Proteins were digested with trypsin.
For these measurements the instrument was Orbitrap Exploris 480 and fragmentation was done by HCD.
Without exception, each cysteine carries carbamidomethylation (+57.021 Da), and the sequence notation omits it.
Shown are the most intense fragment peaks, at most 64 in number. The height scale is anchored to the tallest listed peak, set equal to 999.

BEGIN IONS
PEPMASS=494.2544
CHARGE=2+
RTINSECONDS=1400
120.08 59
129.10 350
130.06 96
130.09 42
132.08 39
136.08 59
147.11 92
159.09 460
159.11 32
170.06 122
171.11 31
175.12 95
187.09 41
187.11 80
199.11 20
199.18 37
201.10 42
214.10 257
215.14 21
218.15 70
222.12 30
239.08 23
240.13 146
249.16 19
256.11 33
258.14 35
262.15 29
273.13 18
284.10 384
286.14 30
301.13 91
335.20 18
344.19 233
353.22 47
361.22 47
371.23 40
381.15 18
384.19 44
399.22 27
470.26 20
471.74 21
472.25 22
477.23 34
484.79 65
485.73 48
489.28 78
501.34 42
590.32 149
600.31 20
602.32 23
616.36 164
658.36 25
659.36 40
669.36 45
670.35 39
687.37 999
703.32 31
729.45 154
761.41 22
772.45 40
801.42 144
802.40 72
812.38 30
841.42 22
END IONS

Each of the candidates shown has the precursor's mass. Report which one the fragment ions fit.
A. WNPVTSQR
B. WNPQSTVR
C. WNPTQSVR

Answer: C
Looking at matched b and y ions, we get 6 for A, 6 for B and 8 for C.

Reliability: 99%
Peak labels: y1 175.12 | y3 361.22 | y4 489.28 | y5 590.32 | y6 687.37 | y6^2+ 344.19 | y7 801.42 | b2 301.13 | y4-NH3 472.25 | y6-H2O 669.36 | y6-NH3 670.35 | b2-NH3 284.10 | b3-NH3 381.15 | a2 273.13 | precursor-NH3^2+ 485.73 | int(SV-CO) 159.11 | int(PT-CO) 171.11 | int(SV) 187.11 | int(PT) 199.11 | imm. W 159.09